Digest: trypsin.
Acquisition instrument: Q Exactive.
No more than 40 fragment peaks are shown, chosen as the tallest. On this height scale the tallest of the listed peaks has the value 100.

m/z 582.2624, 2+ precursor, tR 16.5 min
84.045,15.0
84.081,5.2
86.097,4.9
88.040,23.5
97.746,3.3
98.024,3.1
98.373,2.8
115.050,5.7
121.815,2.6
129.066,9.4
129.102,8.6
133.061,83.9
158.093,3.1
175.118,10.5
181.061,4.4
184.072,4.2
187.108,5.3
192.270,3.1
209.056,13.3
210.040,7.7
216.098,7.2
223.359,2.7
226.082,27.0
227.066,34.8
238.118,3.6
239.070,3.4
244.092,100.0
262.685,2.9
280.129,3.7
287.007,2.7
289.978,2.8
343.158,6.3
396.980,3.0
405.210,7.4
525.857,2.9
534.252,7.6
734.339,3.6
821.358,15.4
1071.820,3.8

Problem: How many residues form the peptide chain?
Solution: The peptide is 10 residues long.

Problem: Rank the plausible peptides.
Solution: DQVSAEETER, confident

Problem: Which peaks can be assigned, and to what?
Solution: 84.045 [E-H2O immonium], 88.040 [a1], 158.093 [y1-NH3], 175.118 [y1], 187.108 [internal VS], 216.098 [a2], 226.082 [b2-H2O], 227.066 [b2-NH3], 244.092 [b2], 343.158 [b3], 405.210 [y3], 534.252 [y4], 734.339 [y6], 821.358 [y7]

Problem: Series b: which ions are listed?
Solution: b2 and b3.

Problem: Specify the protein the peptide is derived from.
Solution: Elongation factor Ts (tsf, A0A0B6AK42), residues 195 to 204.